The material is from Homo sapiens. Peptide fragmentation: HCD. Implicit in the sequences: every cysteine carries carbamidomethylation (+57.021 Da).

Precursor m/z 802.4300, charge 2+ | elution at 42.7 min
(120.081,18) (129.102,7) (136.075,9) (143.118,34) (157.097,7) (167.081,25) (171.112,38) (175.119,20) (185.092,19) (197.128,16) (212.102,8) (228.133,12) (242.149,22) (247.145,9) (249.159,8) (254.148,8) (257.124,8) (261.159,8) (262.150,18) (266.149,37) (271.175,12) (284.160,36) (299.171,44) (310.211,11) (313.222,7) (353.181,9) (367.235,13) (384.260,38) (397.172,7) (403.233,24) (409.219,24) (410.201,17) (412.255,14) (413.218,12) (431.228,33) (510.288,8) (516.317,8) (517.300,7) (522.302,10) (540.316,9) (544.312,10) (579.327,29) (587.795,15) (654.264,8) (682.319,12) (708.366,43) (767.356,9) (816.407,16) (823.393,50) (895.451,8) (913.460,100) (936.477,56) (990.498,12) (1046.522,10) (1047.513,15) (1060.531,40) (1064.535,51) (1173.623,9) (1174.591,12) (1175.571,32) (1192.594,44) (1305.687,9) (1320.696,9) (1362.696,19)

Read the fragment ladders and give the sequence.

At charge 2+, a precursor m/z of 802.4300 gives a neutral mass of 1602.845 Da.

y ladder as read from the C-terminus, with water plus a proton (19.018) as the base:
y1 175.119: +156.101 = R
y2 262.150: +87.031 = S
y3 409.219: +147.069 = F
y4 522.302: +113.083 = L/I
y5 579.327: +57.025 = G
y6 708.366: +129.039 = E
y7 823.393: +115.027 = D
y8 936.477: +113.084 = L/I
y9 1064.535: +128.058 = Q
y10 1192.594: +128.059 = Q
y11 1305.687: +113.093 = L/I
y12 1362.696: +57.009 = G
The gap from the last y ion to the whole peptide (MH+) is 241.16, which corresponds to a mass that would fit L/I + Q

From the N-terminus, the b series, with one proton (1.007) as its origin:
b? 242.149: +241.142 = a mass that would fit L/I + Q
b? 299.171: +57.022 = G
b? 412.255: +113.084 = L/I
b? 540.316: +128.061 = Q

Result: (241.142 Da)GLQQLDEGLFSR, incomplete where a mass is shown. Leu and Ile weigh the same, so both are written L.

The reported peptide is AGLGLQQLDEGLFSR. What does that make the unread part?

The gap of 241.142 is AGL, calculated 241.143.
Calculated mass 1602.837 Da; observed 1602.845 Da.

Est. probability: 99%
Interpreted peaks: 120.081 [immonium F]; 143.118 [int GL-CO]; 171.112 [int GL]; 175.119 [y1]; 228.133 [int GLG]; 242.149 [b3]; 257.124 [int QQ]; 261.159 [int LF]; 262.150 [y2]; 271.175 [a4]; 299.171 [b4]; 384.260 [a5]; 409.219 [y3]; 412.255 [b5]; 522.302 [y4]; 540.316 [b6]; 579.327 [y5]; 587.795 [y10-H2O 2+]; 708.366 [y6]; 823.393 [y7]; 936.477 [y8]; 1046.522 [y9-H2O]; 1047.513 [y9-NH3]; 1064.535 [y9]; 1174.591 [y10-H2O]; 1175.571 [y10-NH3]; 1192.594 [y10]; 1305.687 [y11]; 1362.696 [y12]